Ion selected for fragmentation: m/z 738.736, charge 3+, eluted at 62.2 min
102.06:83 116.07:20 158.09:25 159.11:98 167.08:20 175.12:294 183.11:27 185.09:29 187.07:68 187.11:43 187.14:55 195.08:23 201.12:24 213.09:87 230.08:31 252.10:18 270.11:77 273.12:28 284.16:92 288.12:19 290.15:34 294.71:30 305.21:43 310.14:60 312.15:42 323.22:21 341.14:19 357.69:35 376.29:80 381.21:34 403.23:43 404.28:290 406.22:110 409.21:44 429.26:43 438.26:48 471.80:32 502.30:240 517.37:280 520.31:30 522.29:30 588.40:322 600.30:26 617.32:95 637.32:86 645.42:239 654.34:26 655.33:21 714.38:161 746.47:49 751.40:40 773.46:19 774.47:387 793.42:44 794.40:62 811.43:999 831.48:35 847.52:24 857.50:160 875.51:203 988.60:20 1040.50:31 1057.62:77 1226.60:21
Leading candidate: [TMTpro]-VLAGETLSVNDPPDVLDR 0.99
PTMs: a TMTpro tag on the N-terminus
Theoretical neutral mass: 2213.1864 Da
Bonds covered: 15 of 17
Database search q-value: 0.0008
Source protein: Interleukin enhancer-binding factor 3 (ILF3, Q12906)
Location: 183-200
Organism: Homo sapiens
Stretches of unproven order: S8-V9, N10-D11
Peak assignments: 102.06 Imm-E, 158.09 y1-NH3, 159.11 internal SV-CO, 175.12 y1, 183.11 internal LS-H2O, 185.09 internal DP-CO, 187.07 internal GE, 187.11 internal SV, 201.12 internal LS, 213.09 internal DP, 230.08 internal ND, 270.11 internal GET-H2O, 273.12 y2-NH3, 288.12 internal GET, 290.15 y2, 305.21 cleaved tag, 310.14 internal DPP, 312.15 internal PDV, 357.69 y6²⁺, 376.29 a1, 403.23 y3, 404.28 b1, 406.22 y7²⁺, 409.21 internal PPDV, 502.30 y4, 517.37 b2, 522.29 internal PPDVL, 588.40 b3, 600.30 y5-NH3, 617.32 y5, 637.32 internal PPDVLD, 645.42 b4, 714.38 y6, 746.47 a5, 774.47 b5, 793.42 y7-H2O, 794.40 y7-NH3, 811.43 y7, 847.52 a6, 857.50 b6-H2O, 875.51 b6, 988.60 b7, 1040.50 y9, 1057.62 b8-H2O, 1226.60 y11

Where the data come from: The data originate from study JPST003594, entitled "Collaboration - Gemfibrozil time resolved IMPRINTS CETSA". The sample originates from Homo sapiens. Recorded for this sample: strain: PC3; fraction: 5. Digestion of the proteins employed trypsin. Acquisition details: instrument Q Exactive, fragmentation HCD.